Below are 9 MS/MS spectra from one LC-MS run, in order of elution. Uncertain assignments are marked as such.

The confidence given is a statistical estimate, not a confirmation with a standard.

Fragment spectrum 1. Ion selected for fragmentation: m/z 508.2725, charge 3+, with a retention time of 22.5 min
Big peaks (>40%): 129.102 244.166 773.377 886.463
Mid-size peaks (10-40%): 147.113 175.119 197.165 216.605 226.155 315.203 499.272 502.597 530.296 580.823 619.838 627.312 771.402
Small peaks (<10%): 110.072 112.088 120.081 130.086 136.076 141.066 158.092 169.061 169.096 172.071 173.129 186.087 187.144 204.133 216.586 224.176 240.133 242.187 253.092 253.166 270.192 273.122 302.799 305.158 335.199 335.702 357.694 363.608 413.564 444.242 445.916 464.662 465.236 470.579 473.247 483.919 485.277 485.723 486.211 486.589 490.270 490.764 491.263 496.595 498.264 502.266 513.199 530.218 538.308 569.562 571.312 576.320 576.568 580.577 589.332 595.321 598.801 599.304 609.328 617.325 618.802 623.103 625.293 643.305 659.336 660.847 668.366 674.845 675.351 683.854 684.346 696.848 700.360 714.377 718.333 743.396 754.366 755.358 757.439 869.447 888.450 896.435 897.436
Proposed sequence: LRGPGGPR[Methyl]GGPSGGMR
Match confidence: high
Precursor error: +0.7 ppm
Species: Mus musculus
Ions assigned:
175.119  y1 +R
718.333  y8
888.450  y9 +R[Methyl]
598.801  y13^2
627.312  y14^2 +G
470.579  y15^3 +R
270.192  b2 +LR
538.308  b6
580.823  b13^2
609.328  b14^2 +G
674.845  b15^2 +M
158.092  y1-NH3
618.802  y14-NH3^2
696.848  y15-NH3^2
253.166  b2-NH3
502.266  precursor-H2O^3
502.597  precursor-NH3^3
112.088  immonium R-NH3
675.351  b15^2 iso1

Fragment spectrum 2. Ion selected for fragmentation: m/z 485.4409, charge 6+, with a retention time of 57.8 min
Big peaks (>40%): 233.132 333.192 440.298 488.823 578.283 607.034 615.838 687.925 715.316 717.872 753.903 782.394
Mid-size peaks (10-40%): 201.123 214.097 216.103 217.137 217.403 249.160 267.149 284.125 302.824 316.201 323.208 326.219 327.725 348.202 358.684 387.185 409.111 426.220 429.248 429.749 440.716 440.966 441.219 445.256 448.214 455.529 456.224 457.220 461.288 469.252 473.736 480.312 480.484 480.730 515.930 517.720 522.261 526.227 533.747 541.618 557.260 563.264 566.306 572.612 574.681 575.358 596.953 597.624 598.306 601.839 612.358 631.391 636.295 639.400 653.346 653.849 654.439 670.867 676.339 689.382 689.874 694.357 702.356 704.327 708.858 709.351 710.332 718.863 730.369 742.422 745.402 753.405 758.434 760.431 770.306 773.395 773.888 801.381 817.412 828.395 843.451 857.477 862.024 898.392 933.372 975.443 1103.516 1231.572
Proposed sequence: MISGRPAM[Oxidation]DIPPIHPGMIPPKPLIRR isolated at M+1
Match confidence: low
Alternatives: M[Oxidation]ISGRPAMDIPPIHPGMIPPKPLIRR isolated at M+1 (very low)
These differ only in where the modification sits.
Species: Mus musculus
Ions assigned, assuming the first:
654.439  y5
327.725  y5^2
440.298  y7^2 +PK
488.823  y8^2 +P
326.219  y8^3
639.400  y11^2 +GMI
687.925  y12^2 +P
574.681  y15^3 +PIH
607.034  y16^3 +P
975.443  b9
480.312  y8-NH3^2
217.137  a2

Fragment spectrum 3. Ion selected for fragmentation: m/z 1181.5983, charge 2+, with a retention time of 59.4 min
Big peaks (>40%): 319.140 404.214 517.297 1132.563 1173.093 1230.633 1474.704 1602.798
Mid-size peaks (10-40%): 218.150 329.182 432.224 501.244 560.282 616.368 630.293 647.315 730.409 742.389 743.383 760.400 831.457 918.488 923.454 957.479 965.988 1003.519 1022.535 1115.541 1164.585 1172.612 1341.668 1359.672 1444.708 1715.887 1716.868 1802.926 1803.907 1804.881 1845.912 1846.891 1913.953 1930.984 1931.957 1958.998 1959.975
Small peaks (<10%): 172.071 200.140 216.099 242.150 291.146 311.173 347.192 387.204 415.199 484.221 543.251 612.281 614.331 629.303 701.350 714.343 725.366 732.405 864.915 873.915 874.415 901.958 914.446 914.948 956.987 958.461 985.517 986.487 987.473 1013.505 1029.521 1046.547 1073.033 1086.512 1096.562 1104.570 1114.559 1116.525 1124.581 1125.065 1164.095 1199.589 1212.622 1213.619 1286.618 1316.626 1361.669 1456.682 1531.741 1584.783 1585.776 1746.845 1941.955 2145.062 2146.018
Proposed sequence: no peptide assigned

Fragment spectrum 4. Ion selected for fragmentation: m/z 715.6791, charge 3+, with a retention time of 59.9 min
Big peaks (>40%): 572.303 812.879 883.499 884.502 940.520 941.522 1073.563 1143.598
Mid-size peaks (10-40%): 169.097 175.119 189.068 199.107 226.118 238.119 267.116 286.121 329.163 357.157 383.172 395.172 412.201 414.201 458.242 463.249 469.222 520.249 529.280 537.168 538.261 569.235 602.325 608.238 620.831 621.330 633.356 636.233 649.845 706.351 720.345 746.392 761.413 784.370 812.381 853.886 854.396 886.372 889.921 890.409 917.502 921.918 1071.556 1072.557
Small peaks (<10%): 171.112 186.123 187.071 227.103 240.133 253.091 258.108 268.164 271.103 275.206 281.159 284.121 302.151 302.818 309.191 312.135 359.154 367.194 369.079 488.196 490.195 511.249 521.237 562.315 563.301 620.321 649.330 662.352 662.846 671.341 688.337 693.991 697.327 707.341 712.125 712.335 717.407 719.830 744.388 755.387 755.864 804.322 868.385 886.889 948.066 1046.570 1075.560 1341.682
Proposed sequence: NSS[Phospho]PAVPAPTPEGVQAVNTTK
Match confidence: low
Alternatives: NS[Phospho]SPAVPAPTPEGVQAVNTTK (very low)
These differ only in where the modification sits.
Species: Mus musculus
Ions assigned, assuming the first:
463.249  y4
562.315  y5 +V
633.356  y6 +A
761.413  y7 +Q
917.502  y9 +GV
1143.598  y11 +PE
572.303  y11^2
1341.682  y13 +PT
755.387  y15^2 +PA
369.079  b3 +NSS[Phospho]
537.168  b5 +PA
636.233  b6 +V
804.322  b8 +PA
744.388  y7-NH3
563.301  y11-H2O^2
662.352  y13-H2O^2
662.846  y13-NH3^2
746.392  y15-H2O^2
271.103  b3-H3PO4
538.261  b6-H3PO4
706.351  b8-H3PO4
608.238  a6
268.164  PAV internal
284.121  PEG internal
367.194  PAPT internal
511.249  PEGVQ internal

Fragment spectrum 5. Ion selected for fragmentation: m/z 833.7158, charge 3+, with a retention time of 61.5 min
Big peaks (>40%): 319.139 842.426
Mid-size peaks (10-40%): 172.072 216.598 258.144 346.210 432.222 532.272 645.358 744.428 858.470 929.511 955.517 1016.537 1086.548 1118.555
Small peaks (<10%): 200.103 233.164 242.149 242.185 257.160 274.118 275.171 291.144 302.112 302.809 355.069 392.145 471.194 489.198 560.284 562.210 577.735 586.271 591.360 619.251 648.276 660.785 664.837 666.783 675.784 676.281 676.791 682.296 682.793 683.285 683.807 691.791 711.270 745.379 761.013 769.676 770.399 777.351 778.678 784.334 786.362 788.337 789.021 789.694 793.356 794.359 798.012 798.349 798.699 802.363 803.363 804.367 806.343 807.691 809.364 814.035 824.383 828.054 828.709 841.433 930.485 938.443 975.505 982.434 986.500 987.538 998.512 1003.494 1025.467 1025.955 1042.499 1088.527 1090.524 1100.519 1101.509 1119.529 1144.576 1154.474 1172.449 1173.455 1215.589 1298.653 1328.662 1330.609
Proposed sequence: NGFIQSLKDDPSQSANVLGEAQK, carrying an iron(III) ion in place of three protons (+52.911 Da) at an undetermined site
Match confidence: high
Species: Staphylococcus aureus
Ions assigned:
275.171  y2 +QK
346.210  y3 +A
532.272  y5 +GE
645.358  y6 +L
744.428  y7 +V
858.470  y8 +N
929.511  y9 +A
1016.537  y10 +S
1144.576  y11 +Q
1328.662  y13 +PS
664.837  y13^2
806.343  y15^2 +D[Cation:Fe]D
172.072  b2 +NG
319.139  b3 +F
432.222  b4 +I
560.284  b5 +Q
257.160  y2-H2O
258.144  y2-NH3
841.433  y8-NH3
998.512  y10-H2O
1025.467  y19-H2O^2
1025.955  y19-NH3^2
302.112  b3-NH3
291.144  a3
828.054  precursor-NH3^3

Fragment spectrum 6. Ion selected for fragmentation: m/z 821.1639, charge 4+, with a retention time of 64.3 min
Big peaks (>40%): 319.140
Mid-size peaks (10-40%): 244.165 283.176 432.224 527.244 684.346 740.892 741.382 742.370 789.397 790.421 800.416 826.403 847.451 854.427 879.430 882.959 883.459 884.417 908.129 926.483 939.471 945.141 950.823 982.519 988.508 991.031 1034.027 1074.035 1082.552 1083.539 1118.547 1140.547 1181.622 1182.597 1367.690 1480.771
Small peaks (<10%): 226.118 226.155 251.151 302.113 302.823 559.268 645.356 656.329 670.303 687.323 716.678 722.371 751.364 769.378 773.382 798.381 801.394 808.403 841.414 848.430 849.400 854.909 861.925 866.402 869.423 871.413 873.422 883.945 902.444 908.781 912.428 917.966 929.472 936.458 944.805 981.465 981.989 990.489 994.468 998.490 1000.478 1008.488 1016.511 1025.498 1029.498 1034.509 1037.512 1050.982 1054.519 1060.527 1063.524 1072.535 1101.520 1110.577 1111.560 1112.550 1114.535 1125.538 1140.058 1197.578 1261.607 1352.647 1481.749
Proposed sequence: NGFIQSLKDDPSQSANVLGEAQKLND[Dehydrated]SQAPK
Match confidence: low
Alternatives: NGFIQSLKDDPSQSANVLGEAQKLNDS[Dehydrated]QAPK (very low)
These differ only in where the modification sits.
Species: Staphylococcus aureus
Ions assigned, assuming the first:
244.165  y2 +PK
854.427  y8
982.519  y9 +K
1110.577  y10 +Q
1181.622  y11 +A
1367.690  y13 +GE
684.346  y13^2
1480.771  y14 +L
740.892  y14^2
790.421  y15^2 +V
847.451  y16^2 +N
882.959  y17^2 +A
926.483  y18^2 +S
1034.027  y20^2 +SQ
1082.552  y21^2 +P
1140.058  y22^2 +D
1197.578  y23^2 +D
1261.607  y24^2 +K
841.414  y24^3
908.129  y26^3 +SL
950.823  y27^3 +Q
988.508  y28^3 +I
1037.512  y29^3 +F
319.140  b3 +NGF
432.224  b4 +I
1118.547  b10
226.155  y2-H2O
917.966  y18-NH3^2
981.989  y19-NH3^2
1025.498  y20-NH3^2
1074.035  y21-NH3^2
302.113  b3-NH3
1101.520  b10-NH3
883.459  y17^2 iso1

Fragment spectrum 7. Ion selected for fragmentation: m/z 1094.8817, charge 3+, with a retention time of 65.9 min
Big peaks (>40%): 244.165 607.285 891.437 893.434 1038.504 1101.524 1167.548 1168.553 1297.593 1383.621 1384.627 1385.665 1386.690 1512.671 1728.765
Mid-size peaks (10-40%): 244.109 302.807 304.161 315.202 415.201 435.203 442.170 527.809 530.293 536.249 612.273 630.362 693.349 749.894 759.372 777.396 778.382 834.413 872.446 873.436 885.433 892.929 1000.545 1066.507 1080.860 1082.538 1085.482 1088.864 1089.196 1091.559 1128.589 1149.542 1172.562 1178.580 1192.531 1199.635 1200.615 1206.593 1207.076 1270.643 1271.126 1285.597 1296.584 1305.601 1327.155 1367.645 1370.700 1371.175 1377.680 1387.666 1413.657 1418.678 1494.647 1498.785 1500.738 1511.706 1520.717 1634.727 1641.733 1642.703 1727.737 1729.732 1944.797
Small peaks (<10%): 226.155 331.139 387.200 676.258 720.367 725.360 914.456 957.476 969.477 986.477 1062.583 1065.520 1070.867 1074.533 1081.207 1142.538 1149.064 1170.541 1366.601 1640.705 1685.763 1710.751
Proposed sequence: N[Ammonia-loss]GFIQSLKDDPSQSANVLGEAQKLNDSQAPK
Match confidence: moderate
Alternatives: NGFIQ[Ammonia-loss]SLKDDPSQSANVLGEAQKLNDSQAPK (very low)
These differ only in where the modification sits.
Ions assigned, assuming the first:
244.165  y2 +PK
315.202  y3 +A
530.293  y5 +SQ
759.372  y7 +ND
872.446  y8 +L
1000.545  y9 +K
1128.589  y10 +Q
1199.635  y11 +A
693.349  y13^2 +GE
1498.785  y14 +L
749.894  y14^2
1091.559  y21^2
1149.064  y22^2 +D
1206.593  y23^2 +D
1270.643  y24^2 +K
1327.155  y25^2 +L
1370.700  y26^2 +S
415.201  b4
986.477  b9
1101.524  b10 +D
1285.597  b12 +PS
1413.657  b13 +Q
1685.763  b16 +SAN
892.929  b17^2 +V
226.155  y2-H2O
1082.538  y21-H2O^2
612.273  b6-H2O
725.360  b7-H2O
969.477  b9-NH3
1511.706  b29-NH3^2
387.200  a4
1385.665  a13
1088.864  precursor-H2O^3
1089.196  precursor-NH3^3
893.434  b17^2 iso1

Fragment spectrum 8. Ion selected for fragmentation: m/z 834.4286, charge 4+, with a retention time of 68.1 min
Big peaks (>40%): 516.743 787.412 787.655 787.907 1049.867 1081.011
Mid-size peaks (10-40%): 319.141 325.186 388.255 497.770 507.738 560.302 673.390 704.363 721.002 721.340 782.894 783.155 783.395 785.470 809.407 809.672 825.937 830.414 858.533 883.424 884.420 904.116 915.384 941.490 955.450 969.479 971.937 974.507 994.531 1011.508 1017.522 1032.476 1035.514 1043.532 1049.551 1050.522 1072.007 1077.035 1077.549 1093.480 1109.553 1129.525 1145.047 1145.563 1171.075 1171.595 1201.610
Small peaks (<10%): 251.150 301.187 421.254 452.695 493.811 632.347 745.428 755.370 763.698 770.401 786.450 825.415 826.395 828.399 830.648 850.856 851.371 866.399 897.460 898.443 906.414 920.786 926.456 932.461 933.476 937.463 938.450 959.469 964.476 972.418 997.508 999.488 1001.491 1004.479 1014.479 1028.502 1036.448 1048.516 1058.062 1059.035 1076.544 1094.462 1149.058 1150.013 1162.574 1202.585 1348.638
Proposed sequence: TSPQVLGHILKPGTTESGALSLDPSHIGDLQK, carrying a calcium ion in place of two protons (+37.947 Da) at an undetermined site
Match confidence: low
Ions assigned:
388.255  y3 +LQK
560.302  y5 +GD
673.390  y6 +I
994.531  y9 +PSH
497.770  y9^2
1032.476  y20^2
1081.011  y21^2 +P
721.002  y21^3
1145.047  y22^2 +K
763.698  y22^3
1201.610  y23^2 +L
941.490  y27^3
974.507  y28^3 +V
1049.551  y30^3 +PQ
787.412  y30^4
1171.075  b23^2
1072.007  y21-H2O^2
1162.574  b23-NH3^2
325.186  PQV internal
421.254  LGHI internal
632.347  PQVLGH internal
721.340  y21^3 iso1

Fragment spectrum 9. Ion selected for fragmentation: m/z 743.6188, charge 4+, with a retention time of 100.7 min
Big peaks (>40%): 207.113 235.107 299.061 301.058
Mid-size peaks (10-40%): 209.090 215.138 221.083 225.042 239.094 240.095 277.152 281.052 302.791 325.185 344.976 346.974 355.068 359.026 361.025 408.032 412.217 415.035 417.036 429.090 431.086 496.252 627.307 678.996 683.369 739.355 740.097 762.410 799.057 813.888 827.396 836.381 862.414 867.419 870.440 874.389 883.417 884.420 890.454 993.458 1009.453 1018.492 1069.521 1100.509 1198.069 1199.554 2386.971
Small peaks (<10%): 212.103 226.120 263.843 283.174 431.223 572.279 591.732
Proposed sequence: SFLTQPVTLLDIYTHWQQTSELGQK plus a calcium ion in place of two protons (+37.947 Da), site not determined
Match confidence: low
Ions assigned:
762.410  y7
890.454  y8 +Q
1198.069  y20^2
799.057  y20^3
235.107  b2 +SF
884.420  b15^2
1199.554  b20^2
431.223  b4-H2O
207.113  a2
739.355  precursor-NH3^4
325.185  QPV internal

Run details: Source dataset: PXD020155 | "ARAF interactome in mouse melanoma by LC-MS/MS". The sample was prepared from Mus musculus. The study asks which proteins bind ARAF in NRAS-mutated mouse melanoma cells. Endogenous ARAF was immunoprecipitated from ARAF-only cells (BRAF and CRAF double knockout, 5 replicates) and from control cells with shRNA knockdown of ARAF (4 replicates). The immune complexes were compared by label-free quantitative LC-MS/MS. Conditions of this sample: strain: NRAS-mutated mouse melanoma cells; material: cultured melanoma cells; medium: HAM F-12 with 10% fetal bovine serum; extract: anti-ARAF immunoprecipitation, on-bead tryptic digest. The enzyme used for digestion was trypsin. MS instrument: Q Exactive HF-X | fragmentation: HCD.